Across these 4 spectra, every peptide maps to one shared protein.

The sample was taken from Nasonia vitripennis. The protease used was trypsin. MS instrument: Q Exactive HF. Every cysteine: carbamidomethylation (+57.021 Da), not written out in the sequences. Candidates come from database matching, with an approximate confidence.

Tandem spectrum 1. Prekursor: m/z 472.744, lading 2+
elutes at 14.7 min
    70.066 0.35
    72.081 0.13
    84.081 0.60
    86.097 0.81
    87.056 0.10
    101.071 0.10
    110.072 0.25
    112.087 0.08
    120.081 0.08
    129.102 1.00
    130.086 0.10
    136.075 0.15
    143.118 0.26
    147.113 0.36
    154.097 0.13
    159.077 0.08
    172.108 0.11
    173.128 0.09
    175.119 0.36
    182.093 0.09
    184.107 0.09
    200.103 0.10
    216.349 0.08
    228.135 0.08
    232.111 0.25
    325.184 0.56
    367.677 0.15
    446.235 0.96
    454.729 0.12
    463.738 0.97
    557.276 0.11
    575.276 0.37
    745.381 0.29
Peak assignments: 175.12 [y1], 446.24 [y4], 575.28 [y5], 745.38 [y7], 200.10 [b2], 557.28 [y5-H2O], 182.09 [b2-H2O], 101.07 [a1], 172.11 [a2], 463.74 [p-H2O(2+)], 70.07 [immonium P], 86.10 [immonium L/I], 112.09 [immonium R-NH3]
Sequence: QAGIEPSSR, 98%

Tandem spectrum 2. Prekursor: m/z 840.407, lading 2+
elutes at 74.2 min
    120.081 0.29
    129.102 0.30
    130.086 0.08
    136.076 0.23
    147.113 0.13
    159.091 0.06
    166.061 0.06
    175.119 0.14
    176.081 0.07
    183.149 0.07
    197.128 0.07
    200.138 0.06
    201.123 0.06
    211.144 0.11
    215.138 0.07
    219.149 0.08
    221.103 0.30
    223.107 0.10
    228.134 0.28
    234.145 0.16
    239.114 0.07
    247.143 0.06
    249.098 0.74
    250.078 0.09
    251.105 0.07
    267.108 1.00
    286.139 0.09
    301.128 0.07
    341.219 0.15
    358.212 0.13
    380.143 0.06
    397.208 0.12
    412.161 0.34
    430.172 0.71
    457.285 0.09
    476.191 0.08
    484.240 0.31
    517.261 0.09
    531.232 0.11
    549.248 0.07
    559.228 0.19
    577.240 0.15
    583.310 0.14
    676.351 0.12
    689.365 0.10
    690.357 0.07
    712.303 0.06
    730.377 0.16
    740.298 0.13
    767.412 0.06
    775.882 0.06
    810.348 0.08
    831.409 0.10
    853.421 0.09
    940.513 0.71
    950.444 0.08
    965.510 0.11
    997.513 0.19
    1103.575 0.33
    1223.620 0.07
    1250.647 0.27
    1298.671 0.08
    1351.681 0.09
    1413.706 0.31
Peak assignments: 147.11 [y1], 234.15 [y2], 397.21 [y3], 484.24 [y4], 583.31 [y5], 730.38 [y6], 940.51 [y8], 1103.58 [y9], 1250.65 [y10], 1413.71 [y11], 775.88 [y12(2+)], 267.11 [b2], 430.17 [b3], 577.24 [b4], 740.30 [b5], 950.44 [b7], 129.10 [y1-H2O], 130.09 [y1-NH3], 249.10 [b2-H2O], 412.16 [b3-H2O], 559.23 [b4-H2O], 239.11 [a2], 549.25 [a4], 831.41 [p-H2O(2+)], 183.15 [int. PL-CO], 211.14 [int. PL], 219.15 [int. FV-CO], 223.11 [int. SY-CO], 247.14 [int. FV], 251.11 [int. SY], 301.13 [int. HY], 358.21 [int. PLF], 120.08 [immonium F], 136.08 [immonium Y]
Sequence: EHYFYPLFVSYSK, 99%

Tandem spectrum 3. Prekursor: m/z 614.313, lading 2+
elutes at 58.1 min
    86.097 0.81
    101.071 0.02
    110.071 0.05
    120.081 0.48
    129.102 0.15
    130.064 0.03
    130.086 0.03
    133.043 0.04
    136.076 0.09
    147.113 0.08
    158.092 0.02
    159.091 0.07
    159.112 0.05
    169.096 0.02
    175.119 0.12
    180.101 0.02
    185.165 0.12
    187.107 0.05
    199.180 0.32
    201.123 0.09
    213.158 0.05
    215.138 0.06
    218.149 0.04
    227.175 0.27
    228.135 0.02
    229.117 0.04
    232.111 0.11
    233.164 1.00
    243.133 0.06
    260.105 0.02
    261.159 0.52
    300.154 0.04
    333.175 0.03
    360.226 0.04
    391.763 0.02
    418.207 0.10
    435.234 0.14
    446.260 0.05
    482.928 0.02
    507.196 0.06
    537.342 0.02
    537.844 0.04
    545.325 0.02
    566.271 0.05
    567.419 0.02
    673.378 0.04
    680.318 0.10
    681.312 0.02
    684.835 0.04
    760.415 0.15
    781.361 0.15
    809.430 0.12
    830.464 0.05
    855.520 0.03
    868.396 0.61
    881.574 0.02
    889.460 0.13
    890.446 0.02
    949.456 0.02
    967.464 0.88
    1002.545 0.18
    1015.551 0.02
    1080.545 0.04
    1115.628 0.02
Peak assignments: 175.12 [y1], 435.23 [y3], 566.27 [y4], 680.32 [y5], 781.36 [y6], 868.40 [y7], 967.46 [y8], 1080.55 [y9], 261.16 [b2], 360.23 [b3], 890.45 [b8], 158.09 [y1-NH3], 418.21 [y3-NH3], 949.46 [y8-H2O], 233.16 [a2], 159.11 [int. VS-CO], 169.10 [int. VS-H2O], 185.17 [int. IV-CO], 187.11 [int. VS], 213.16 [int. IV], 86.10 [immonium L/I], 120.08 [immonium F], 136.08 [immonium Y]
Sequence: FIVSTNMPYR, 99%
Looks chimeric with: ILLESGAVIDAK, charge 2, m/z 614.86; its peaks: 147.11 [y1], 218.15 [y2], 227.18 [b2], 333.18 [y3], 446.26 [y4], 545.33 [y5], 760.42 [y8], 889.46 [y9], 1002.55 [y10], 1115.63 [y11]

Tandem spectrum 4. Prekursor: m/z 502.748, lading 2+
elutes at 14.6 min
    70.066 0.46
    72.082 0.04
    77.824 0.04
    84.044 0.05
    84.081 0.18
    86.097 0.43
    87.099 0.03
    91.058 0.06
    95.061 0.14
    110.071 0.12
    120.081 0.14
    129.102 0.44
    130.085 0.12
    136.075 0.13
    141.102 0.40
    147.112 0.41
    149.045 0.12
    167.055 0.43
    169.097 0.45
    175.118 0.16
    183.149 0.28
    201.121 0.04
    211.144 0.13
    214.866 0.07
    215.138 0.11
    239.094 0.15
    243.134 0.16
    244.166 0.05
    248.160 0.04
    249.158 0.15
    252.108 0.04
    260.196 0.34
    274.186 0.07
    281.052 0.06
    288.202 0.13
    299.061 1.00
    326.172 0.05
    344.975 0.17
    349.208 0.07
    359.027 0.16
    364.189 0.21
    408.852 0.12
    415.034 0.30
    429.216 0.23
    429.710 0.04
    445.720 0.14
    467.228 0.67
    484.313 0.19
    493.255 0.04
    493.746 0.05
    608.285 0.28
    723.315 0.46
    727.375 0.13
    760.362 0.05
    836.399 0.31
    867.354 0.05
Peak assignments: 147.11 [y1], 248.16 [y2], 349.21 [y3], 608.29 [y6], 723.32 [y7], 836.40 [y8], 467.23 [y9(2+)], 169.10 [b2], 129.10 [y1-H2O], 130.09 [y1-NH3], 141.10 [a2], 493.75 [p-H2O(2+)], 326.17 [int. PLD], 70.07 [immonium P], 84.08 [immonium K-NH3], 86.10 [immonium L/I], 87.10 [immonium L/I isotope]
Sequence: APLDSGDTTK, 99%

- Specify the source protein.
  Leucine-rich PPR motif-containing protein, mitochondrial (A0A7M7LV84).

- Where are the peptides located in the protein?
  QAGIEPSSR (245-253), EHYFYPLFVSYSK (428-440), FIVSTNMPYR (516-525), APLDSGDTTK (831-840).

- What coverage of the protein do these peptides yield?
  42 out of 1339 residues (3%).